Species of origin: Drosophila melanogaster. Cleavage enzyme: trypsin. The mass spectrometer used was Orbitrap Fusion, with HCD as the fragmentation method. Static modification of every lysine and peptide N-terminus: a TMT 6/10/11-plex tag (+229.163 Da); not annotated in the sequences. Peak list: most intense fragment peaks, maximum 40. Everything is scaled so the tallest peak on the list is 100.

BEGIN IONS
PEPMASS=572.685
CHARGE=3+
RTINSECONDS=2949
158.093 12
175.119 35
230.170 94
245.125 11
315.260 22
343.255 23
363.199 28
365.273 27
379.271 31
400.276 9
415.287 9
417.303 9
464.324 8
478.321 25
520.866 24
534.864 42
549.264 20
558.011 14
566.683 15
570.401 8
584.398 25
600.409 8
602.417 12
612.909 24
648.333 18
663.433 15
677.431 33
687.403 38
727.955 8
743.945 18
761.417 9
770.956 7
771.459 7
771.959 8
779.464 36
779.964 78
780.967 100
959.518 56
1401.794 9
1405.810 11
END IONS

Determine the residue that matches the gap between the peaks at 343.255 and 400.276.
Here the gap is 57.021, a match for glycine (G) with its residue mass of 57.021.

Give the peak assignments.
- y1, 175.119
- y3, 363.199
- y5, 549.264
- y6, 648.333
- y7, 761.417
- y9, 959.518
- y11++, 687.403
- b1, 343.255
- b2, 400.276
- b3++, 379.271
- b5++, 478.321
- b6++, 534.864
- b7++, 584.398
- b8++, 612.909
- b9++, 677.431
- b10++, 727.955
- y1-NH3, 158.093
- y2-NH3, 245.125
- a1, 315.260
- prec-H2O+++, 566.683
- int(GK), 415.287
- whole tag, 230.170

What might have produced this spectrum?
IGKPTLVGETSR, probability 99%

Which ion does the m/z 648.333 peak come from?
Ion: y6. m/z: 648.333. Corresponds to the last 6 residues (VGETSR), charge 1+.

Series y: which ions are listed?
y1, y3, y5, y6, y7, y9 and y11.

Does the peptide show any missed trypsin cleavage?
No, none.

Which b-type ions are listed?
b1, b2, b3, b5, b6, b7, b8, b9 and b10.